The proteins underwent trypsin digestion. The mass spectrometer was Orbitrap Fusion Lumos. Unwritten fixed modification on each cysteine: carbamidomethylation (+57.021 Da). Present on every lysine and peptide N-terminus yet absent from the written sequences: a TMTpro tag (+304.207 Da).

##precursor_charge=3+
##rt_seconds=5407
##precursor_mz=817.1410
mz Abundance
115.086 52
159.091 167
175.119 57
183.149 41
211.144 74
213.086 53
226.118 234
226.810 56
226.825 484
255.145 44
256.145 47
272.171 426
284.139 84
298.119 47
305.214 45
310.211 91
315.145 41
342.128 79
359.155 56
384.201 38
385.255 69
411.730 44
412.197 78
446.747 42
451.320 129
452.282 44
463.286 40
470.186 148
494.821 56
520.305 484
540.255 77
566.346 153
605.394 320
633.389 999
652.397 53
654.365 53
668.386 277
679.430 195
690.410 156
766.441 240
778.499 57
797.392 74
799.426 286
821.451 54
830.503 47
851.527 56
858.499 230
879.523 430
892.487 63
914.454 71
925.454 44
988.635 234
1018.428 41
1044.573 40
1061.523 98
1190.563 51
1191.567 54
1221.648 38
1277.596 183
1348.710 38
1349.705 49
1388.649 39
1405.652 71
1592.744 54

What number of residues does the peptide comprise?
Residue count: 16.

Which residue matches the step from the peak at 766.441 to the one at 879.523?
The gap amounts to 113.082; the matching residue is leucine or isoleucine (L/I) at residue mass 113.084.

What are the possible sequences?
FSLNLPDEQIPLVIDK
Est. probability: 0.99

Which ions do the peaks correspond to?
879.523: b5
766.441: b4
988.635: y6
679.430: y3
566.346: y2
451.320: y1
778.499: y4
494.821: y6^2+
851.527: a5
652.397: b3
1349.705: b9 iso1
305.214: tag ion
452.282: b1
1348.710: b9